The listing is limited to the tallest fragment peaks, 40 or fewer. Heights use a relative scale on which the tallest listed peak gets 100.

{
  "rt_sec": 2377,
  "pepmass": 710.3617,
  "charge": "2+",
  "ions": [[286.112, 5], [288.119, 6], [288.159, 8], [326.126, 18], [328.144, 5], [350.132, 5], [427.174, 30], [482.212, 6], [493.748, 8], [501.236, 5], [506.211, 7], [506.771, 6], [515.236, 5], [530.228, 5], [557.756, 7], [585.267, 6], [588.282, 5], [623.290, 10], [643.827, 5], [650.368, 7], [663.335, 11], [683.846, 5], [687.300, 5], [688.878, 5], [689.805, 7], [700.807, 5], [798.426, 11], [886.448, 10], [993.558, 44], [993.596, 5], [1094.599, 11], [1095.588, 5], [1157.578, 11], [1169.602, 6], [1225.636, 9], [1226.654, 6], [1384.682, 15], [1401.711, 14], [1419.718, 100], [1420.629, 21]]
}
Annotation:
  326.13 b3+
  427.17 b4+
  506.21 b5-H2O+
  557.76 b11-H2O++
  623.29 b6+
  650.37 y6+
  993.56 y9+
  1094.60 y10+
  1225.64 y11+
  1419.72 prec+
Proposed peptides: {"GHMTPVFFGSALR": "high"}
Modified residues: none | Formula: C65H98N18O16S | Explained intensity: 52% | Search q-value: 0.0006 | Taxon: Caulobacter vibrioides | Cleavage: one end was not made by the enzyme | Order taken from the database: G1-H2, P5-V6, F8-R13

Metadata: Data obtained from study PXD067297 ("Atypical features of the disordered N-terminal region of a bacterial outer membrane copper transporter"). Origin (species): Caulobacter vibrioides NA1000. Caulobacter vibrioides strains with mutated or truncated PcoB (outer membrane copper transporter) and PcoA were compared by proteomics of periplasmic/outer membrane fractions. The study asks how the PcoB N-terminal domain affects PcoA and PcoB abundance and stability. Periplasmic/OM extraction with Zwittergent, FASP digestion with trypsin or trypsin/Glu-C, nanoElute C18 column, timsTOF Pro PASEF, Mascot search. Protease for the digest: trypsin. The data come from timsTOF Pro.